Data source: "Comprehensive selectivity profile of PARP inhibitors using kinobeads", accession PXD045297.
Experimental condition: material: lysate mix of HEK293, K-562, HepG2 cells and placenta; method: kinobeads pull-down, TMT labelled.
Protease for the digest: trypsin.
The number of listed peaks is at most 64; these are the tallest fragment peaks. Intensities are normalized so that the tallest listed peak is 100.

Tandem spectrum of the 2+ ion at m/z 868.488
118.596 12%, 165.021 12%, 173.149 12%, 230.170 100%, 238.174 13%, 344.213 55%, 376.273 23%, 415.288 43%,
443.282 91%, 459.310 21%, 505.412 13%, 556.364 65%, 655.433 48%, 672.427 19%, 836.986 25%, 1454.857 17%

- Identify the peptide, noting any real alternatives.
  1. [TMT6plex]-NVLVTEDNVM[Oxidation]K[TMT6plex] (0.99)

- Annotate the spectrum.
  230.170 tag ion, 344.213 b(1), 376.273 y(1), 415.288 a(2), 443.282 b(2), 459.310 y(2)-CH4SO, 556.364 b(3), 655.433 b(4), 672.427 y(4)-CH4SO

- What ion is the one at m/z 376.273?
  The ion at m/z 376.273 is y(1), corresponding to the last residue (K), charge 1+.

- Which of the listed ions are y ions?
  y1.

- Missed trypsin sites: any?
  No site was missed.